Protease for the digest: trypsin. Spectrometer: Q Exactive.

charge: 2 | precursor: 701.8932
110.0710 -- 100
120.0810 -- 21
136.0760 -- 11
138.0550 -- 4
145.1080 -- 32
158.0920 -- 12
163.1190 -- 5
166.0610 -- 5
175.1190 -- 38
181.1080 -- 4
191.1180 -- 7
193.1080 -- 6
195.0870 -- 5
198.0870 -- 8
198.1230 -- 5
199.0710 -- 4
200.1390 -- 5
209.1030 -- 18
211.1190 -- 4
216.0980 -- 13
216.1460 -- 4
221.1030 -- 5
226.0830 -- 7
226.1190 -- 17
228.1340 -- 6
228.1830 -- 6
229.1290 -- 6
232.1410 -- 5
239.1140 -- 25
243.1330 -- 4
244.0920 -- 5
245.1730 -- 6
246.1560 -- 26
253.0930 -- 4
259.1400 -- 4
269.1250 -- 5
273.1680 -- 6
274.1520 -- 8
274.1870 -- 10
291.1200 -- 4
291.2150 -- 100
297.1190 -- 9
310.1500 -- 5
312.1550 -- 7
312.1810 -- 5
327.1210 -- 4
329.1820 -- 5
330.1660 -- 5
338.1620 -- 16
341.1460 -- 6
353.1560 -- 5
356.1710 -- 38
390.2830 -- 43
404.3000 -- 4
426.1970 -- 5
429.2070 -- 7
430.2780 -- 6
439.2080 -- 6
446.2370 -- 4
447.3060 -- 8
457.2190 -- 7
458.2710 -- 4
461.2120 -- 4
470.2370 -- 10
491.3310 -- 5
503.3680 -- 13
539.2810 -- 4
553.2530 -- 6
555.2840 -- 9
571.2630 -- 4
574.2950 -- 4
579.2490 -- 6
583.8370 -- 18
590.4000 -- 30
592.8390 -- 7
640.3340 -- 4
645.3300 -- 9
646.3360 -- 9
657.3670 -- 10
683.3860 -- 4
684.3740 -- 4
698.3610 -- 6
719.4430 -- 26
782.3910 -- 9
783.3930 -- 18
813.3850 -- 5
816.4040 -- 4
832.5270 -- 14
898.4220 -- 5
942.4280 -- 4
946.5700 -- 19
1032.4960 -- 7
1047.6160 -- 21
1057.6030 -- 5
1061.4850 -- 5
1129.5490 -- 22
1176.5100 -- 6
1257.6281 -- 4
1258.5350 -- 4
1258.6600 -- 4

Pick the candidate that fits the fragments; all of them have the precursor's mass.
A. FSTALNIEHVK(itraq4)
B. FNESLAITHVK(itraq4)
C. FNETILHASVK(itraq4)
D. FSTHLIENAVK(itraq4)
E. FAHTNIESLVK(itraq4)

Best fit: E

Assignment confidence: 99%
Peak labels:
291.2150: y1+
110.0710: Imm-H
390.2830: y2+
356.1710: b3+
145.1080: tag ion
590.4000: y4+
719.4430: y5+
239.1140: internal HT
1047.6160: y8+
120.0810: Imm-F
946.5700: y7+
583.8370: y9-H2O++
209.1030: internal AH
338.1620: b3-H2O+
832.5270: y6+
503.3680: y3+
216.0980: internal TN
274.1870: y1-NH3+
198.0870: internal TN-H2O
312.1550: internal IES-H2O
592.8390: y9++
191.1180: a2+
457.2190: b4+
553.2530: b5-H2O+
228.1340: internal NI
439.2080: b4-H2O+
813.3850: b7+
329.1820: internal TNI
330.1660: internal IES
200.1390: internal NI-CO
310.1500: internal AHT
221.1030: internal HT-H2O
353.1560: internal HTN
181.1080: internal AH-CO
571.2630: b5+
211.1190: internal HT-CO
243.1330: internal IE